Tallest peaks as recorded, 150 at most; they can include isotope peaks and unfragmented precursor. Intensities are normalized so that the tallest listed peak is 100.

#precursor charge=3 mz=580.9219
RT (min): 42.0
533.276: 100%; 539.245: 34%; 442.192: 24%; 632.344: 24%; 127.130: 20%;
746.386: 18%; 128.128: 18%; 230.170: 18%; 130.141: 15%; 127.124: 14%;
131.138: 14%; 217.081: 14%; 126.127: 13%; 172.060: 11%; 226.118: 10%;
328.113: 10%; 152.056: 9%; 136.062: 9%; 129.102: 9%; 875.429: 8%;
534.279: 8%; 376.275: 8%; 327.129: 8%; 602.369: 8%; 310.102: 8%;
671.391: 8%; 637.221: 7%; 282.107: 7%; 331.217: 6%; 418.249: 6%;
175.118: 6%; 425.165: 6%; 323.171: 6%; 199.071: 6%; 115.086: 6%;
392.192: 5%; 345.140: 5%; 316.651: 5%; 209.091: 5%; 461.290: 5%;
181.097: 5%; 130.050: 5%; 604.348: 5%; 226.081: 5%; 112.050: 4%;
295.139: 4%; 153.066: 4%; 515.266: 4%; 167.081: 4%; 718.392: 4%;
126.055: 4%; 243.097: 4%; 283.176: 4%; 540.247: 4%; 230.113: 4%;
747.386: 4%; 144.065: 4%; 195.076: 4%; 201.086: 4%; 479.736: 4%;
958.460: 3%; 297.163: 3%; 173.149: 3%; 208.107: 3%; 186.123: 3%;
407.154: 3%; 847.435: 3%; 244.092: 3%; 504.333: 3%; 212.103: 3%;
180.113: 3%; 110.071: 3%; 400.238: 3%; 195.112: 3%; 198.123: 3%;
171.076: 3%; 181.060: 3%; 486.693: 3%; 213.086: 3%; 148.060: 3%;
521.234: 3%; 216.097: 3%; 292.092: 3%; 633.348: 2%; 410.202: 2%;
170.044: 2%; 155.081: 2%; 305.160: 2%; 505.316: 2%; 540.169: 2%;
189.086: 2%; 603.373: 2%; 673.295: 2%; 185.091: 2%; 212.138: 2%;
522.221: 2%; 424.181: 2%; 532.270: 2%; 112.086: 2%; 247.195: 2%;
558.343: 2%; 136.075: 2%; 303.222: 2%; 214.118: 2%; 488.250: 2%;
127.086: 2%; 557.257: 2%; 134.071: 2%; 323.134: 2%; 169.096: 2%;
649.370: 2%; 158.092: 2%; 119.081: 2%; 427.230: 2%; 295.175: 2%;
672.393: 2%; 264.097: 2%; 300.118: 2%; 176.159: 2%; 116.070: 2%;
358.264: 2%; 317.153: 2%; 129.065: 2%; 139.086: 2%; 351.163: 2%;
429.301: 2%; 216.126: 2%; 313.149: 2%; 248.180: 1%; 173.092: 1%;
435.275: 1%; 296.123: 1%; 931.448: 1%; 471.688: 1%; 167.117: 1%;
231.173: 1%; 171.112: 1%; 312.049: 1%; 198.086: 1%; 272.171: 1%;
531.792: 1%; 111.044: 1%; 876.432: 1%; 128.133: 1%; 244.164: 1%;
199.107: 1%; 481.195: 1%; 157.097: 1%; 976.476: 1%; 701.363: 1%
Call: (+229.16)-TSDVNETQPPQS(+79.97)E (prob. 98%)
Modified residues: a TMT 6/10/11-plex tag on the N-terminus and phosphorylation on S12
Theoretical neutral mass: 1739.7454 Da
Error: -0.9 ppm
Explained intensity: 59%
Bonds covered: 10 of 12
Organism: Homo sapiens
Precursor neutral mass: 1739.744 Da
Stretches of unproven order: P10-S12
Peaks accounted for: 533.276: b3 | 539.245: y5-H3PO4 | 442.192: y4-H3PO4 | 632.344: b4 | 127.130: reporter ion | 746.386: b5 | 128.128: reporter ion | 230.170: tag ion | 130.141: reporter ion | 127.124: reporter ion | 131.138: reporter ion | 217.081: y2-H3PO4 | 126.127: reporter ion | 226.118: QP internal | 875.429: b6 | 534.279: b3 13C | 637.221: y5 | 331.217: b1 | 418.249: b2 | 323.171: QPP internal | 345.140: y3-H3PO4 | 130.050: y1-H2O | 604.348: a4 | 226.081: NE-H2O internal | 515.266: b3-H2O | 718.392: a5 | 540.247: y5-H3PO4 13C | 230.113: TQ internal | 747.386: b5 13C | 958.460: b7-H2O | 186.123: VN-CO internal | 847.435: a6 | 244.092: NE internal | 212.103: TQ-H2O internal | 400.238: b2-H2O | 195.112: PP internal | 198.123: QP-CO internal | 148.060: y1 | 216.097: NE-CO internal | 633.348: b4 13C | 540.169: y4 | 303.222: a1 | 214.118: VN internal | 167.117: PP-CO internal | 231.173: tag ion 13C | 876.432: b6 13C | 128.133: reporter ion | 976.476: b7

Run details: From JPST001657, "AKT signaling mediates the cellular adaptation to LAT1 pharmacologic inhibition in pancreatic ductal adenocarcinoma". Sample source (organism): Homo sapiens. Proteolytic enzyme: trypsin. Measurements were performed with Q Exactive as the instrument.